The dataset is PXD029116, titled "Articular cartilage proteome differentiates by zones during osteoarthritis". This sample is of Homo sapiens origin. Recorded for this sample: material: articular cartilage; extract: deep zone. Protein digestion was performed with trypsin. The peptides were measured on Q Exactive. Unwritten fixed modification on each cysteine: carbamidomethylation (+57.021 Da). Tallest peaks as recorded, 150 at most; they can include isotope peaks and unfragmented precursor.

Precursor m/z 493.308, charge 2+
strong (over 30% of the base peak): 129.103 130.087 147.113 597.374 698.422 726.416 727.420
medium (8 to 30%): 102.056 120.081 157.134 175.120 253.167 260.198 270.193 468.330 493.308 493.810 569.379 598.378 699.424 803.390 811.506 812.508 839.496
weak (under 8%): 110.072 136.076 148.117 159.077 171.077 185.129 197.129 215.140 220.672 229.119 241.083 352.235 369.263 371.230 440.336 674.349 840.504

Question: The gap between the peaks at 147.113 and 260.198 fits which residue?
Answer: The gap is 113.085, which matches leucine or isoleucine (L/I), residue mass 113.084.

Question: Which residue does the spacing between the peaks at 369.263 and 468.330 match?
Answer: The gap comes to 99.067. The residue that fits is valine (V), residue mass 99.068.

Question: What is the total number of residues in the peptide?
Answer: It has 8 residues.

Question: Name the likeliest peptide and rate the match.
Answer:
1. LRVVEELK, 0.99

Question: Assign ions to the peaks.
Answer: 147.113 y1+, 260.198 y2+, 270.193 b2+, 369.263 b3+, 468.330 b4+, 597.374 b5+, 726.416 b6+, 839.496 b7+, 129.103 y1-H2O+, 130.087 y1-NH3+, 371.230 y3-H2O+, 253.167 b2-NH3+, 352.235 b3-NH3+, 440.336 a4+, 569.379 a5+, 698.422 a6+, 811.506 a7+, 493.308 prec++, 229.119 internal VE, 102.056 Imm-E, 148.117 y1+ M+1, 493.810 prec++ M+1, 598.378 b5+ M+1, 699.424 a6+ M+1, 727.420 b6+ M+1, 812.508 a7+ M+1, 840.504 b7+ M+1